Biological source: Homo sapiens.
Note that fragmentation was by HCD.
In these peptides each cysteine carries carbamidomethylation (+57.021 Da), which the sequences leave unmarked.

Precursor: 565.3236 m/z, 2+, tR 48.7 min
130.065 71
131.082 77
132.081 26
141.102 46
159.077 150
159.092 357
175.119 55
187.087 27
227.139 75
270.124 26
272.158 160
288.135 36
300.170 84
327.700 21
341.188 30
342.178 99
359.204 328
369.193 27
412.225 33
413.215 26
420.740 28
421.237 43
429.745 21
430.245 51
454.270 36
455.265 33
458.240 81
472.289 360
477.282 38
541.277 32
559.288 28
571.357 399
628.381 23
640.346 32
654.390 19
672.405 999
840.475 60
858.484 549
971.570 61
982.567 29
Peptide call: SALWTVLPSR - 0.99
Mods: none
Elemental formula: C52H84N14O14
Monoisotopic mass: 1128.6291 Da
Precursor mass error: +3.1 ppm
Backbone bonds with an ion: 7 of 9
Source protein: UDP-GalNAc:beta-1,3-N-acetylgalactosaminyltransferase 1 (B3GALNT1, O75752)
Residues: 3-12
Neutral mass: 1128.633 Da
Residues whose order the peaks leave open: S1-A2, P8-S9
Matched peaks: 131.082 [a(2)]; 159.077 [b(2)]; 159.092 [immonium W]; 175.119 [y(1)]; 270.124 [int WT-H2O]; 272.158 [b(3)]; 288.135 [int WT]; 300.170 [int LW]; 327.700 [y(6)-H2O++]; 342.178 [y(3)-NH3]; 359.204 [y(3)]; 420.740 [y(7)-H2O++]; 421.237 [y(7)-NH3++]; 429.745 [y(7)++]; 430.245 [a(4)]; 455.265 [y(4)-NH3]; 458.240 [b(4)]; 472.289 [y(4)]; 477.282 [y(8)-H2O++]; 541.277 [b(5)-H2O]; 559.288 [b(5)]; 571.357 [y(5)]; 640.346 [b(6)-H2O]; 654.390 [y(6)-H2O]; 672.405 [y(6)]; 840.475 [y(7)-H2O]; 858.484 [y(7)]; 971.570 [y(8)]